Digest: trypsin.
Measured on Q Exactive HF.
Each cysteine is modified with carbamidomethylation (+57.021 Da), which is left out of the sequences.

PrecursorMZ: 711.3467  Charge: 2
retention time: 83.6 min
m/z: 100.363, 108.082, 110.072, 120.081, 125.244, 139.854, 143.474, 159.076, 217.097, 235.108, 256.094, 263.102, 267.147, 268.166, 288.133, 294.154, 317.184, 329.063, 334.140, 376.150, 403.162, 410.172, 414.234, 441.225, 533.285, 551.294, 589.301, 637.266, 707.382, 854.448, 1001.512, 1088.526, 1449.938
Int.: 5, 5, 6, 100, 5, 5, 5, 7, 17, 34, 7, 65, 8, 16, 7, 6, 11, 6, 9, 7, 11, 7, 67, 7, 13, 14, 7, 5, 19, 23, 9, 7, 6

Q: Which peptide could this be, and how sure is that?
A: FDASFFGVHPK(+42.01)Q
P(correct): 99%

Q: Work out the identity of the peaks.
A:
- 110.072: imm. H
- 120.081: imm. F
- 159.076: internal-AS
- 235.108: a2
- 263.102: b2
- 268.166: internal-PK(+42.01)
- 294.154: internal-GVH
- 317.184: y2
- 334.140: b3
- 403.162: b4-H2O
- 414.234: y3
- 441.225: internal-FGVH
- 533.285: y4-H2O
- 551.294: y4
- 707.382: y6
- 854.448: y7
- 1001.512: y8

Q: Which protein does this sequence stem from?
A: Fatty acid synthase (Fasn, P19096), residues 60 to 71.